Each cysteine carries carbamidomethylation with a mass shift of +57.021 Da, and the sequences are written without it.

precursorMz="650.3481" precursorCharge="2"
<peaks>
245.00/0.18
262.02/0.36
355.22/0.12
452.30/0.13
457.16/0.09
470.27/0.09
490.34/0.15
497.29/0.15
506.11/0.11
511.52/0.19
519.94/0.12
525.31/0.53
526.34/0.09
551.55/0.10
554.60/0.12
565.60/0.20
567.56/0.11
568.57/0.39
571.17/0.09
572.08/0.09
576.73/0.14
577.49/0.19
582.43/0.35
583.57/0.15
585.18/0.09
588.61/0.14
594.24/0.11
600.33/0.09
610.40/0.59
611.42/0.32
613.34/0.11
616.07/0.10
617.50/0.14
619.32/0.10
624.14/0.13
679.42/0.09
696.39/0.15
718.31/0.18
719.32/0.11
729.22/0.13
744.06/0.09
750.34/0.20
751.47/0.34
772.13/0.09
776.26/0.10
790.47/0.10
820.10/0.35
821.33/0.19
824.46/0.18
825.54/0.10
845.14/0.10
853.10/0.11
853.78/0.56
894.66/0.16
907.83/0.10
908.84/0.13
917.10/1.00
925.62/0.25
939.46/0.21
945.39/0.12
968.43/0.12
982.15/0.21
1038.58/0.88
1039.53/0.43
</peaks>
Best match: KLLNLNQDVNE (99%)
Modifications: none
Calculated mass: 1298.6830 Da
Precursor error: -1.1 ppm
Bonds covered: 6 of 10
Order not shown by the fragments: K1-L3, N4-L5, N10-E11
Ion assignments: 262.02 y2, 355.22 b3, 452.30 b4-NH3, 582.43 b5, 583.57 b5 M+1, 679.42 b6-NH3, 696.39 b6, 718.31 y6, 719.32 y6 M+1, 824.46 b7, 825.54 b7 M+1, 939.46 b8, 945.39 y8, 1038.58 b9, 1039.53 b9 M+1

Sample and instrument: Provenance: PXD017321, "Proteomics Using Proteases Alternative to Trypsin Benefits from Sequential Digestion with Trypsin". The origin of the sample is Schizosaccharomyces pombe OY26. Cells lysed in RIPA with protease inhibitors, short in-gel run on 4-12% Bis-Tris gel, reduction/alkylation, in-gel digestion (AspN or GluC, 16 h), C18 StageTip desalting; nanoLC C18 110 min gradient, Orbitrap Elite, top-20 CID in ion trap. Experimental condition: strain: oy26; material: whole cell lysate; extract: in-gel digest with GluC. Proteins were proteolysed with Glu-C. Mass spectrometer: LTQ Orbitrap Elite. Fragmentation method: CID. MS2 resolution: low (0.5 m/z tolerance).